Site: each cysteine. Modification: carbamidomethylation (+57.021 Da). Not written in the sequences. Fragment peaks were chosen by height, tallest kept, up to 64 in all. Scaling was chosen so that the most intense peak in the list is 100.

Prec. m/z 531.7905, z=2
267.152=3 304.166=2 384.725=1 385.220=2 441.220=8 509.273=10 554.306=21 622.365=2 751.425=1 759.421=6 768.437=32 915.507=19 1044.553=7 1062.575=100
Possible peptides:
1. FFK[hydroxyisobutyryl]LHER, probability 0.90
Formula: C51H75N13O12; Theoretical neutral mass: 1061.5658 Da; Matched intensity: 95%; Cleavages seen: 5 of 6; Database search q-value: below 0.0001; Organism: Mus musculus; Measured neutral mass: 1061.566 Da; Order not fixed by the main ion series: E6-R7
What each peak is:
267.152=3 [a2] 304.166=2 [y2] 384.725=1 [y5^2] 385.220=2 [?] 441.220=8 [y3] 509.273=10 [b3] 554.306=21 [y4] 622.365=2 [b4] 751.425=1 [?] 759.421=6 [b5] 768.437=32 [y5] 915.507=19 [y6] 1044.553=7 [?] 1062.575=100 [precursor]

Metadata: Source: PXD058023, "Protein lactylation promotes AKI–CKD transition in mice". Species of origin: Mus musculus. Enzyme: trypsin. The instrument in this experiment was timsTOF Pro. Fragment peaks have been charge-reduced to 1+ wherever their charge could be determined.